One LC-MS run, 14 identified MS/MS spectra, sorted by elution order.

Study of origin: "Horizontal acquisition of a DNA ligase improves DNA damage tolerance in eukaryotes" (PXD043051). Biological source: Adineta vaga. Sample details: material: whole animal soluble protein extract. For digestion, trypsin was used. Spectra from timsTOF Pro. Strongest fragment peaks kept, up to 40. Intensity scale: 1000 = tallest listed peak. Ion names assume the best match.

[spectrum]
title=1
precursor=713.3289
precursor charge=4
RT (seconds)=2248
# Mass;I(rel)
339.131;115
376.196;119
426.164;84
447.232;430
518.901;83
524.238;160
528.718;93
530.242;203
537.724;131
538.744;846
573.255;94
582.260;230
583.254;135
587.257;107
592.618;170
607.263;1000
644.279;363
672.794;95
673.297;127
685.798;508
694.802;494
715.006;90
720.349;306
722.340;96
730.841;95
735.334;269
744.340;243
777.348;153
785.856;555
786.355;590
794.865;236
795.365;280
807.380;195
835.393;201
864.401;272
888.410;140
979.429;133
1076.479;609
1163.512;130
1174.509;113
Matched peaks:
376.196 → y(4)
447.232 → y(5)
607.263 → y(6)
720.349 → y(7)
807.380 → y(8)
864.401 → y(9)
979.429 → y(10)
1076.479 → y(11)
538.744 → y(11)^2+
1163.512 → y(12)
582.260 → y(12)^2+
537.724 → b(9)^2+
587.257 → b(10)^2+
644.279 → b(11)^2+
694.802 → b(12)^2+
744.340 → b(13)^2+
794.865 → b(14)^2+
530.242 → b(14)^3+
573.255 → y(12)-H2O^2+
528.718 → b(9)-H2O^2+
685.798 → b(12)-H2O^2+
735.334 → b(13)-H2O^2+
785.856 → b(14)-H2O^2+
786.355 → b(14)-NH3^2+
835.393 → b(15)-H2O^2+
795.365 → b(14)^2+ isotope
Candidate peptides:
  TNHYGHNSYVNTVTVSPDGSLC[+57.0215]ASGGR 99%
Modifications: carbamidomethylation on C22; Theoretical neutral mass: 2849.2787 Da; Bond coverage: 15 of 26; Observed mass: 2849.286 Da; Stretches of unproven order: T1-Y9, S24-R27

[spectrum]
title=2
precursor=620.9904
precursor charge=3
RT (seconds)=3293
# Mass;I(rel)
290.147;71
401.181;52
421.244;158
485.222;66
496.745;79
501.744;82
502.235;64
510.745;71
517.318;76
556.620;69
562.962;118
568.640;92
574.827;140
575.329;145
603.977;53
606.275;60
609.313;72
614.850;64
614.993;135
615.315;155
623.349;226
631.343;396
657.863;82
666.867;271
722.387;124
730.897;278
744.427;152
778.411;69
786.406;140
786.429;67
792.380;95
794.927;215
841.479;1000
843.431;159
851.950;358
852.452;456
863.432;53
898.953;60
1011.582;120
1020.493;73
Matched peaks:
290.147 → y(2)
631.343 → y(5)
744.427 → y(6)
841.479 → y(7)
421.244 → y(7)^2+
1011.582 → y(9)
574.827 → y(10)^2+
623.349 → y(11)^2+
666.867 → y(12)^2+
730.897 → y(13)^2+
794.927 → y(14)^2+
851.950 → y(15)^2+
401.181 → b(4)
1020.493 → b(10)
510.745 → b(10)^2+
786.406 → b(15)^2+
657.863 → y(12)-H2O^2+
722.387 → y(13)-NH3^2+
843.431 → y(15)-NH3^2+
501.744 → b(10)-H2O^2+
502.235 → b(10)-NH3^2+
614.993 → precursor-H2O^3+
615.315 → precursor-NH3^3+
575.329 → y(10)^2+ isotope
852.452 → y(15)^2+ isotope
Candidate peptides:
  GTNQQSPHGIPIDLLDR 99%
Modifications: none; Theoretical neutral mass: 1859.9490 Da; Bond coverage: 11 of 16; Observed mass: 1859.949 Da; Stretches of unproven order: G1-T2, G9-I10, D13-L15, D16-R17

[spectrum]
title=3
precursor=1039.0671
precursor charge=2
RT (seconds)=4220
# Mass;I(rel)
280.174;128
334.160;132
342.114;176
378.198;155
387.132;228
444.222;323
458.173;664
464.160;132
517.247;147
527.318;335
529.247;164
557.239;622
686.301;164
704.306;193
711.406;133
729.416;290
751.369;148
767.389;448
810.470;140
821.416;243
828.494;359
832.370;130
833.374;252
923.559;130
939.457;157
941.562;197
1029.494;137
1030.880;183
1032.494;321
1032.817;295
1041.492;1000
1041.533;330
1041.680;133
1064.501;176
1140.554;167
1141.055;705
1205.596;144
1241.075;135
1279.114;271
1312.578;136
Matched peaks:
444.222 → y(4)
821.416 → y(7)
527.318 → b(5)
729.416 → b(7)
828.494 → b(8)
941.562 → b(9)
767.389 → y(14)-NH3^2+
711.406 → b(7)-H2O
810.470 → b(8)-H2O
923.559 → b(9)-H2O
Candidate peptides:
  KLAVDTTVLVESYTLPDGR 90%
Modifications: none; Theoretical neutral mass: 2076.1103 Da; Bond coverage: 6 of 18; Observed mass: 2076.120 Da; Stretches of unproven order: K1-D5, V10-S12, Y13-L15, P16-R19

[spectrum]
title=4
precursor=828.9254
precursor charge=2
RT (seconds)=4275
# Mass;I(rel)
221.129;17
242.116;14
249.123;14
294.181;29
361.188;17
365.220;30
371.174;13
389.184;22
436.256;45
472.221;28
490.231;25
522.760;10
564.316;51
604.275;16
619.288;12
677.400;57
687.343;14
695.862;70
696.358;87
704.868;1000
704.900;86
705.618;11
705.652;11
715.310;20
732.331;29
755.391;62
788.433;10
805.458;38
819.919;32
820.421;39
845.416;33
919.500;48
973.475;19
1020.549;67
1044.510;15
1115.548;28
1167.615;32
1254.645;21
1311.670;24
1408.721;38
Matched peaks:
294.181 → y(2)
365.220 → y(3)
436.256 → y(4)
564.316 → y(5)
677.400 → y(6)
805.458 → y(7)
919.500 → y(8)
1020.549 → y(9)
1167.615 → y(10)
1254.645 → y(11)
1311.670 → y(12)
1408.721 → y(13)
704.868 → y(13)^2+
755.391 → y(14)^2+
249.123 → b(2)
490.231 → b(5)
788.433 → y(7)-NH3
695.862 → y(13)-H2O^2+
696.358 → y(13)-NH3^2+
472.221 → b(5)-H2O
619.288 → b(6)-H2O
221.129 → a(2)
819.919 → precursor-H2O^2+
242.116 → PGS internal
389.184 → PGSF internal
604.275 → PGSFTN internal
820.421 → precursor-H2O^2+ isotope
Candidate peptides:
  FTPGSFTNQIQAAFK 99%
Modifications: none; Theoretical neutral mass: 1655.8308 Da; Bond coverage: 13 of 14; Observed mass: 1655.836 Da; Stretches of unproven order: F14-K15

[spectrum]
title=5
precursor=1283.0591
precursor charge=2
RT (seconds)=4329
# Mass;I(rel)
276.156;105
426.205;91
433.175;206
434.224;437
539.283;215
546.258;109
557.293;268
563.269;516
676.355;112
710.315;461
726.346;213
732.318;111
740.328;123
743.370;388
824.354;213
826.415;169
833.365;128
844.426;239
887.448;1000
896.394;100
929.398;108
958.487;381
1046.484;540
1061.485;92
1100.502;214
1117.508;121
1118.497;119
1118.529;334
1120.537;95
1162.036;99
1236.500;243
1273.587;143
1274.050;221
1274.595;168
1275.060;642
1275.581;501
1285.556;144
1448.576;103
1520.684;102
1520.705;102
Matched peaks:
1236.500 → y(11)
1448.576 → y(13)
557.293 → b(5)
743.370 → b(6)
844.426 → b(7)
1046.484 → b(9)
1117.508 → b(10)
426.205 → b(4)-H2O
539.283 → b(5)-H2O
726.346 → b(6)-NH3
826.415 → b(7)-H2O
1100.502 → b(10)-NH3
1274.050 → precursor-H2O^2+
Candidate peptides:
  DNLTLWTSDAPDADEANPPEEHQ 90%
Modifications: none; Theoretical neutral mass: 2564.0939 Da; Bond coverage: 6 of 22; Observed mass: 2564.104 Da; Stretches of unproven order: D1-L5, S8-D9, P11-D12, A13-Q23

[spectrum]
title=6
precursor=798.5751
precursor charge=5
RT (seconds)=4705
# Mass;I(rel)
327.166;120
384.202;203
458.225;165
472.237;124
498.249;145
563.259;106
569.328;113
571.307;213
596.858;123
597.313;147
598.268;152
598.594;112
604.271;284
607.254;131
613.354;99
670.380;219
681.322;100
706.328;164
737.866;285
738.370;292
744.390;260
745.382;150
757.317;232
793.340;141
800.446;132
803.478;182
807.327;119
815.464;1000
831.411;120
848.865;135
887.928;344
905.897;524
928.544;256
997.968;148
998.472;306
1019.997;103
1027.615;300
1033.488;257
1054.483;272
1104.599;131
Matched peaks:
607.254 → y(5)
706.328 → y(6)
1054.483 → y(9)
793.340 → y(13)^2+
905.897 → y(15)^2+
604.271 → y(15)^3+
384.202 → b(3)
498.249 → b(4)
597.313 → b(5)
744.390 → b(6)
681.322 → b(11)^2+
737.866 → b(12)^2+
887.928 → b(14)^2+
997.968 → b(16)^2+
1033.488 → b(17)^2+
848.865 → y(14)-NH3^2+
327.166 → PQT internal
563.259 → PNHVD internal
757.317 → PQTWED internal
738.370 → b(12)^2+ isotope
998.472 → b(16)^2+ isotope
Candidate peptides:
  FVHNVFPYHGYLWNYGALPQTWEDPNHVDEDTK 90%
Modifications: none; Theoretical neutral mass: 3987.8281 Da; Bond coverage: 14 of 32; Observed mass: 3987.839 Da; Stretches of unproven order: F1-H3, P7-Y11, W13-N14, Y15-G16, P19-Q20, T21-D24, P25-H27, D29-K33
Probable co-eluting peptide: VAATDLVIPTIDTIR, 2+, precursor 799.46. Ions: b(5) 458.225, b(6) 571.307, b(7) 670.380, y(7) 815.464, y(8) 928.544, y(9) 1027.615

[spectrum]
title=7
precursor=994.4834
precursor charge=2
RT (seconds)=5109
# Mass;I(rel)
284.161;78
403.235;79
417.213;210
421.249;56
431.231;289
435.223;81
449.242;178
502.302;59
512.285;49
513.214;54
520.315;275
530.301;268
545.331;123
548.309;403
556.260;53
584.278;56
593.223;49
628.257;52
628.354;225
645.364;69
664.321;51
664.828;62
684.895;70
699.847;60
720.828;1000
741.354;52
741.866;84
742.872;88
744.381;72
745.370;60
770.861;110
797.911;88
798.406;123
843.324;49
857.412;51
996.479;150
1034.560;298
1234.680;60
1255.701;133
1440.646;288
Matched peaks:
556.260 → y(4)
1440.646 → y(12)
720.828 → y(12)^2+
449.242 → b(4)
548.309 → b(5)
645.364 → b(6)
284.161 → b(3)-H2O
431.231 → b(4)-H2O
530.301 → b(5)-H2O
421.249 → a(4)
520.315 → a(5)
Candidate peptides:
  TISFVPPDGEFELMSYR 90%
Modifications: none; Theoretical neutral mass: 1986.9397 Da; Bond coverage: 4 of 16; Observed mass: 1986.952 Da; Stretches of unproven order: T1-F4, P7-L13, M14-R17

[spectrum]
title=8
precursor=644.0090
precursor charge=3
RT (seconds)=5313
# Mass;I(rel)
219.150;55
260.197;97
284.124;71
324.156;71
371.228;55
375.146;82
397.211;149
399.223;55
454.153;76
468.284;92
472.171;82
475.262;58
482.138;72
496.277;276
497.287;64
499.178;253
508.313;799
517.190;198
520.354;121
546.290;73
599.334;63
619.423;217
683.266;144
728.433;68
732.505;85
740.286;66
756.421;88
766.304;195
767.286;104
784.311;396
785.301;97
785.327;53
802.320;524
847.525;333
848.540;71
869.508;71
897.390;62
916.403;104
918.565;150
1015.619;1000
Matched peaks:
260.197 → y(2)
520.354 → y(4)
619.423 → y(5)
732.505 → y(6)
847.525 → y(7)
918.565 → y(8)
1015.619 → y(9)
508.313 → y(9)^2+
517.190 → b(5)
802.320 → b(8)
499.178 → b(5)-H2O
683.266 → b(7)-H2O
784.311 → b(8)-H2O
785.301 → b(8)-NH3
897.390 → b(9)-H2O
284.124 → PAD internal
397.211 → IPAD internal
399.223 → PSTI internal
496.277 → PSTIP internal
Candidate peptides:
  EGDQSPSTIPADIVFIIK 99%
Modifications: none; Theoretical neutral mass: 1929.0095 Da; Bond coverage: 9 of 17; Observed mass: 1929.005 Da; Stretches of unproven order: E1-S5, P6-T8, F15-I16, I17-K18

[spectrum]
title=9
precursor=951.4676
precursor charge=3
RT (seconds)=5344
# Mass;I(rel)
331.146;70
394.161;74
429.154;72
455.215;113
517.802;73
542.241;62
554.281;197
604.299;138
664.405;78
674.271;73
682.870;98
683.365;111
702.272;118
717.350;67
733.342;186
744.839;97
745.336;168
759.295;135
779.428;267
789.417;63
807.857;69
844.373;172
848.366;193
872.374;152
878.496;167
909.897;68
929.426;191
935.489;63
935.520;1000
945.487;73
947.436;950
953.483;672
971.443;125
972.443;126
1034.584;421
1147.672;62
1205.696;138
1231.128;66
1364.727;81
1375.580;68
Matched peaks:
664.405 → y(5)
779.428 → y(6)
878.496 → y(7)
935.520 → y(8)
1034.584 → y(9)
517.802 → y(9)^2+
1147.672 → y(10)
1364.727 → y(12)
682.870 → y(12)^2+
953.483 → y(17)^2+
394.161 → b(3)
604.299 → b(5)
733.342 → b(6)
848.366 → b(7)
947.436 → b(8)
1375.580 → b(12)
929.426 → b(8)-H2O
331.146 → IC[+57.0215]G internal
429.154 → PC[+57.0215]GN internal
455.215 → PIED internal
542.241 → PC[+57.0215]GNI internal
554.281 → PIEDV internal
702.272 → PC[+57.0215]GNIC[+57.0215] internal
683.365 → y(12)^2+ isotope
Candidate peptides:
  YTEPIEDVPC[+57.0215]GNIC[+57.0215]GLVGVDQYLIK 99%
Modifications: carbamidomethylation on C10 and carbamidomethylation on C14; Theoretical neutral mass: 2851.3772 Da; Bond coverage: 13 of 24; Observed mass: 2851.381 Da; Stretches of unproven order: Y1-E3, P4-I5, P9-N12, C14-G15, Q21-K25

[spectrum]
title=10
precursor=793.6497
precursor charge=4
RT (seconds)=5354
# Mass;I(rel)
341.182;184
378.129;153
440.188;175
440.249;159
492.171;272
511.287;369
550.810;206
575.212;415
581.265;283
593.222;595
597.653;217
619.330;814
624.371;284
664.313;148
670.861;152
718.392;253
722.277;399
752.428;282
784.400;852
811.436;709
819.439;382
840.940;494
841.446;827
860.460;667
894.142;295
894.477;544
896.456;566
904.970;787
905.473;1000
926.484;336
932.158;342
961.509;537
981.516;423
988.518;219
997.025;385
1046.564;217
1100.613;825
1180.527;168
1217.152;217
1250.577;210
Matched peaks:
718.392 → y(6)
819.439 → y(7)
1100.613 → y(10)
550.810 → y(10)^2+
784.400 → y(14)^2+
840.940 → y(15)^2+
904.970 → y(16)^2+
961.509 → y(17)^2+
997.025 → y(18)^2+
1046.564 → y(19)^2+
811.436 → y(22)^3+
860.460 → y(23)^3+
894.142 → y(24)^3+
932.158 → y(25)^3+
378.129 → b(3)
492.171 → b(4)
593.222 → b(5)
1250.577 → b(11)
896.456 → y(16)-NH3^2+
988.518 → y(18)-NH3^2+
575.212 → b(5)-H2O
722.277 → b(6)-H2O
581.265 → b(10)-H2O^2+
341.182 → PDK internal
440.249 → PDKV internal
511.287 → PDKVA internal
624.371 → PDKVAI internal
841.446 → y(15)^2+ isotope
894.477 → y(24)^3+ isotope
905.473 → y(16)^2+ isotope
Candidate peptides:
  DDFNTFPDKVAIQLNDTHPALTVAELMR 99%
Modifications: none; Theoretical neutral mass: 3170.5706 Da; Bond coverage: 13 of 27; Observed mass: 3170.570 Da; Stretches of unproven order: D1-F3, P7-K9, N15-H18, P19-L21, V23-R28

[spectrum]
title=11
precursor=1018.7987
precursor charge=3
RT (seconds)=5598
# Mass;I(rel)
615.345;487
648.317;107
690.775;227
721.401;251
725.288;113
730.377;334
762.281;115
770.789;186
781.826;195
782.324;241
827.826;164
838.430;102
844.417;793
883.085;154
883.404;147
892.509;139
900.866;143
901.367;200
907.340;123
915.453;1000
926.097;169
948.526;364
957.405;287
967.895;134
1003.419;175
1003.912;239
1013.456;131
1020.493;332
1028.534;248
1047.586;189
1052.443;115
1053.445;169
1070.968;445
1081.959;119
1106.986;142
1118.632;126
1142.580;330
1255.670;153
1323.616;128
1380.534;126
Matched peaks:
615.345 → y(5)
730.377 → y(6)
844.417 → y(7)
915.453 → y(8)
1028.534 → y(9)
1142.580 → y(10)
1255.670 → y(11)
838.430 → y(14)^2+
Candidate peptides:
  [-17.0265]-QDFEENGSM[+15.9949]ENVC[+57.0215]LFLNLANDPTIER 90%
Modifications: cyclisation to pyroglutamate on the N-terminus, oxidation on M9 and carbamidomethylation on C13; Theoretical neutral mass: 3053.3383 Da; Bond coverage: 8 of 25; Observed mass: 3053.374 Da; Stretches of unproven order: Q1-V12, C13-F15, P22-R26

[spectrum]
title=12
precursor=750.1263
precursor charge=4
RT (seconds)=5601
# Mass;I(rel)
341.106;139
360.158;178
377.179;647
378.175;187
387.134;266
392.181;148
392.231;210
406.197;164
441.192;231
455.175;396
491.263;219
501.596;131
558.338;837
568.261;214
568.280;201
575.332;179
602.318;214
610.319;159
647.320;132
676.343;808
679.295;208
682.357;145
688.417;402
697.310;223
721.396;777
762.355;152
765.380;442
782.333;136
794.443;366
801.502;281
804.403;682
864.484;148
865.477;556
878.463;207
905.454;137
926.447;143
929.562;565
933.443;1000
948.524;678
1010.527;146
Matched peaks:
558.338 → y(5)
721.396 → y(6)
948.524 → y(9)
406.197 → b(3)
602.318 → b(5)
765.380 → b(6)
878.463 → b(7)
387.134 → C[+57.0215]PE internal
Candidate peptides:
  LYEPVYLC[+57.0215]EVQC[+57.0215]PEVAVGGIYGVLNR 90%
Modifications: carbamidomethylation on C8 and carbamidomethylation on C12; Theoretical neutral mass: 2996.4776 Da; Bond coverage: 7 of 25; Observed mass: 2996.476 Da; Stretches of unproven order: L1-E3, P4-V5, C8-V17, G18-I20, G22-R26

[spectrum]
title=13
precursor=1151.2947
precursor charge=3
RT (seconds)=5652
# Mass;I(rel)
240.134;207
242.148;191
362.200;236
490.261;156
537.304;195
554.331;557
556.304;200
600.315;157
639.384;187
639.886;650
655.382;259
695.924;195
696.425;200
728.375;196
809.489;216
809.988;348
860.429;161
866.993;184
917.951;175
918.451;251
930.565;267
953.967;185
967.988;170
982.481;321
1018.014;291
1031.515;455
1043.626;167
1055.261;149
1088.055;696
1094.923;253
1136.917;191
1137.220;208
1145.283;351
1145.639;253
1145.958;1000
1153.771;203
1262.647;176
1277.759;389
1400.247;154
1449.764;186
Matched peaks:
362.200 → y(3)
490.261 → y(4)
930.565 → y(8)
1277.759 → y(11)
639.384 → y(11)^2+
695.924 → y(12)^2+
809.489 → y(15)^2+
866.993 → y(16)^2+
1449.764 → y(27)^2+
554.331 → b(6)
655.382 → b(7)
860.429 → b(17)^2+
917.951 → b(18)^2+
1031.515 → b(21)^2+
1088.055 → b(22)^2+
537.304 → b(6)-NH3
1145.283 → precursor-H2O^3+
242.148 → LQ internal
696.425 → y(12)^2+ isotope
809.988 → y(15)^2+ isotope
918.451 → b(18)^2+ isotope
Candidate peptides:
  AVGNIVTGDDHQTQAVLDAGVLPHLLTLLQSQK 90%
Modifications: none; Theoretical neutral mass: 3450.8471 Da; Bond coverage: 9 of 32; Observed mass: 3450.862 Da; Stretches of unproven order: A1-V6, G8-L17, A19-V21, P23-L25, L26-L29, S31-K33

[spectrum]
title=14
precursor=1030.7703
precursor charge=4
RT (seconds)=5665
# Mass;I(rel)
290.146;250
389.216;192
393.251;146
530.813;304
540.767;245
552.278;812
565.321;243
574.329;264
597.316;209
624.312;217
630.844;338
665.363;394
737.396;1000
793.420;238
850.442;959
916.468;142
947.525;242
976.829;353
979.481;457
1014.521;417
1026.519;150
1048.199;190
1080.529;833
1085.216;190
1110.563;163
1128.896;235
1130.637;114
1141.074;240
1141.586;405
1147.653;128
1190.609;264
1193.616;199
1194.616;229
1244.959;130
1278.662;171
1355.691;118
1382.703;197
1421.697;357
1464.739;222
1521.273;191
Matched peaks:
290.146 → y(2)
389.216 → y(3)
552.278 → y(4)
665.363 → y(5)
793.420 → y(6)
850.442 → y(7)
979.481 → y(8)
1080.529 → y(9)
540.767 → y(9)^2+
1193.616 → y(10)
597.316 → y(10)^2+
1421.697 → y(25)^2+
624.312 → b(6)
737.396 → b(7)
947.525 → b(9)
530.813 → b(10)^2+
1147.653 → b(11)
574.329 → b(11)^2+
1141.074 → b(21)^2+
1382.703 → b(26)^2+
1130.637 → b(11)-NH3
565.321 → b(11)-H2O^2+
630.844 → b(12)-H2O^2+
1026.519 → precursor-NH3^4+
1194.616 → y(10) isotope
Candidate peptides:
  HGSITQIPILSMPNDDITHPIPDLTGYITEGQIYVDR 90%
Modifications: none; Theoretical neutral mass: 4119.0623 Da; Bond coverage: 17 of 36; Observed mass: 4119.052 Da; Stretches of unproven order: H1-Q6, P8-I9, P13-I21, P22-G26, D36-R37